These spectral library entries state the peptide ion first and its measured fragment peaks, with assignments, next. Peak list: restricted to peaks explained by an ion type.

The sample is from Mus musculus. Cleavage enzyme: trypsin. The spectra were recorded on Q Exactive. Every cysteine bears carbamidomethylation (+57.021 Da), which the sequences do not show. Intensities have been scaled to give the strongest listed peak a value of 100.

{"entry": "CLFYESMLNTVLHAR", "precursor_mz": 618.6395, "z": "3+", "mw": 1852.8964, "masses": [120.081, 133.043, 136.076, 175.119, 219.079, 246.127, 265.117, 274.121, 283.143, 293.112, 311.138, 362.134, 366.189, 380.145, 383.214, 421.189, 496.298, 595.367, 696.411, 793.437, 810.455, 906.520, 923.542, 1141.613], "heights": [25, 14, 25, 11, 3, 100, 6, 25, 23, 7, 10, 5, 3, 7, 18, 19, 35, 18, 22, 11, 42, 7, 27, 18], "annotation": ["immonium F", "a1", "immonium Y", "y1", "internal SM", "a2", "internal YE-28", "b2", "internal FY-28", "internal YE", "internal FY", "internal YES-18", "y3-17", "internal YES", "y3", "b3", "y4", "y5", "y6", "y7-17", "y7", "y8-17", "y8", "y10"]}
Confidence: 0.99

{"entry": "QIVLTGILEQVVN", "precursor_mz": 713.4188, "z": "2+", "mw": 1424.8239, "masses": [133.061, 200.138, 214.154, 228.135, 232.128, 240.097, 243.133, 258.108, 272.161, 323.205, 324.190, 341.218, 371.191, 385.247, 454.302, 555.351, 594.355, 612.372, 707.445, 725.452, 820.525, 838.539], "heights": [73, 11, 38, 17, 59, 44, 56, 26, 7, 18, 8, 15, 17, 7, 9, 12, 14, 31, 62, 100, 13, 35], "annotation": ["y1", "internal QV-28", "a2", "internal QV", "y2", "internal EQ-18", "internal LE", "internal EQ", "internal LTG", "b3-18", "b3-17", "b3", "internal LEQ", "internal LTGI", "b4", "b5", "b6-18", "b6", "b7-18", "b7", "b8-18", "b8"]}
Confidence: 0.99

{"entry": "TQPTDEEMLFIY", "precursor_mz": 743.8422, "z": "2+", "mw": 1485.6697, "masses": [120.081, 136.075, 182.081, 212.102, 230.113, 233.164, 259.092, 261.159, 295.165, 314.133, 374.119, 390.132, 392.199, 443.175, 572.218, 703.259, 783.313, 801.326, 914.350, 932.364, 1027.431, 1045.445], "heights": [100, 17, 23, 4, 27, 31, 3, 18, 30, 15, 6, 4, 4, 22, 35, 33, 12, 28, 17, 44, 13, 22], "annotation": ["immonium F", "immonium Y", "y1", "b2-18", "b2", "internal LF-28", "internal EE", "internal LF", "y2", "internal PTD", "internal DEE", "internal EEM", "internal MLF", "internal PTDE", "internal PTDEE", "internal PTDEEM", "b7-18", "b7", "b8-18", "b8", "b9-18", "b9"]}
Confidence: 0.99